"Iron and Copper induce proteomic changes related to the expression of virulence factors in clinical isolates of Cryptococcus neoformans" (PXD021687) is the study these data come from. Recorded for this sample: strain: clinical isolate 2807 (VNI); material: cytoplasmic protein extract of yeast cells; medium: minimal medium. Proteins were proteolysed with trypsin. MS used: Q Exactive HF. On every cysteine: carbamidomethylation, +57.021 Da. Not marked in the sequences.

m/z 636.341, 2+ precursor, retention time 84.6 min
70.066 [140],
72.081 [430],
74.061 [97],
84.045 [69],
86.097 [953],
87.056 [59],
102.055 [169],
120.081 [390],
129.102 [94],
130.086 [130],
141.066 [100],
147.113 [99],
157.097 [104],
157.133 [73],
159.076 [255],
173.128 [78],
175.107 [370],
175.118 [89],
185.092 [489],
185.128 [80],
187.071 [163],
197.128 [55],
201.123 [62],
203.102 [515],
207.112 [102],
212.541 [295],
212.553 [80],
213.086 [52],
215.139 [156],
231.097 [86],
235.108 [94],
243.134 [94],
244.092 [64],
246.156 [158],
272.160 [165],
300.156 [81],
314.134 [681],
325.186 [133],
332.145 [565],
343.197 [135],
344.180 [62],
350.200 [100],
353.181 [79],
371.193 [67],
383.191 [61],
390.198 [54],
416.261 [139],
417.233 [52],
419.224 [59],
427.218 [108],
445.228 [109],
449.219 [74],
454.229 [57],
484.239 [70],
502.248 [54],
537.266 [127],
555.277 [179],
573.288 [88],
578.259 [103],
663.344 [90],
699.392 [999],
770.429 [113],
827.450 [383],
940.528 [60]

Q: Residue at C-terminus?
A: Arginine (R)

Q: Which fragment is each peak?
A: immonium P (70.066), a1 (74.061), immonium E-H2O (84.045), immonium L/I (86.097), immonium E (102.055), internal LA-CO (157.133), a2 (175.107), y1 (175.118), b2-H2O (185.092), internal LA (185.128), b2 (203.102), internal TE-H2O (213.086), internal EL-CO (215.139), internal TE (231.097), internal EL (243.134), y2 (246.156), internal ELG (300.156), b3-H2O (314.134), b3 (332.145), internal TEL (344.180), y6++ (350.200), internal ELGA (371.193), y4 (416.261), a4 (417.233), b4-H2O (427.218), b4 (445.228), b5-H2O (484.239), b5 (502.248), b6-H2O (555.277), b6 (573.288), y6 (699.392), y7 (770.429), y8 (827.450), y9 (940.528)

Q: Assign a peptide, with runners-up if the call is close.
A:
1. TTELGAPWGLAR, 0.99